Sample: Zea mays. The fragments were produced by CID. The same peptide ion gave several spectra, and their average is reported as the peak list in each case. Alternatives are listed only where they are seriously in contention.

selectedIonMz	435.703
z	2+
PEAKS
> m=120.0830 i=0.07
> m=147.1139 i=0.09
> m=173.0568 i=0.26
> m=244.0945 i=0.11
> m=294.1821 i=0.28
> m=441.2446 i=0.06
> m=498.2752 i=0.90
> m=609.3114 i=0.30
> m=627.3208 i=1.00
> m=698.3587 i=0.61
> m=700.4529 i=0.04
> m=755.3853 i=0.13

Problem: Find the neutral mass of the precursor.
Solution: (m/z − 1.00728) × 2 = 869.391 Da.

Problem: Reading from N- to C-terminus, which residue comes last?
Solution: K (lysine).

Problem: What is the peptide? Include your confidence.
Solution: DGAEGFFK, 99%

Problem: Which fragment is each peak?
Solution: y5 (627.3208), y4 (498.2752), y6 (698.3587), y5-H2O (609.3114), y2 (294.1821), b2 (173.0568), y7 (755.3853), b3 (244.0945), y1 (147.1139), imm(F) (120.0830), y3 (441.2446)

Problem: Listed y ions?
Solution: y1, y2, y3, y4, y5, y6 and y7.

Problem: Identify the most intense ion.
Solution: At m/z 627.3208 the ion is y5, which denotes the last 5 residues (EGFFK), charge 1+.